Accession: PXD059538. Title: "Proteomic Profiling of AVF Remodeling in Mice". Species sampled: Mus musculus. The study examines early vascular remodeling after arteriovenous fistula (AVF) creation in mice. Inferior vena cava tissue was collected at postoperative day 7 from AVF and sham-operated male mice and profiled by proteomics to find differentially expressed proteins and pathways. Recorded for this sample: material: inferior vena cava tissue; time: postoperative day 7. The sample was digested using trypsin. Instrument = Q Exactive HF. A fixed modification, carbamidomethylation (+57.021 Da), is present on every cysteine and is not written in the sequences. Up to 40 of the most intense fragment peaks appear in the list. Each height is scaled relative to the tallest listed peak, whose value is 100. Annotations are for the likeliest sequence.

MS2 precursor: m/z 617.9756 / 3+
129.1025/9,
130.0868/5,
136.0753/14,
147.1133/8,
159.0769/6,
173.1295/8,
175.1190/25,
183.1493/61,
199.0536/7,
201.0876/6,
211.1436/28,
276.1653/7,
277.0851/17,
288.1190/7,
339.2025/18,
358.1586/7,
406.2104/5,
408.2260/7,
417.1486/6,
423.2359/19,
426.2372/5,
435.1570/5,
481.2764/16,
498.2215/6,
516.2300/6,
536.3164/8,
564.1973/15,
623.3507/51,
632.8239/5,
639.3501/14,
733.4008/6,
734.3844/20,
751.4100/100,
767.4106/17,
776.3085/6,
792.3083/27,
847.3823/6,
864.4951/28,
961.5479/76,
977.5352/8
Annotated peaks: {"y6": 751.4100, "y8": 961.5479, "int. PI-28": 183.1493, "y5": 623.3507, "y7": 864.4951, "int. PI": 211.1436, "b7": 792.3083, "y1": 175.1190, "y6-17": 734.3844, "y3": 423.2359, "int. PIQ": 339.2025, "b2": 277.0851, "y8(2+)": 481.2764, "b5": 564.1973, "y4": 536.3164, "y2": 276.1653, "int. ELD": 358.1586, "int. ESA": 288.1190, "int. AE": 201.0876, "y6-18": 733.4008, "b4-18": 417.1486, "int. SA": 159.0769, "b4": 435.1570, "int. PIQS": 426.2372, "y3-17": 406.2104}
What it could be: {"M(ox)ESAELDVPIQSIFTR": 0.99}
PTMs: oxidation on M1; Monoisotopic mass: 1850.9084 Da; Mass error: -1.9 ppm; Matched intensity: 82%; Bond coverage: 12 of 15; Protein's organism: Mus musculus; Precursor neutral mass: 1850.905 Da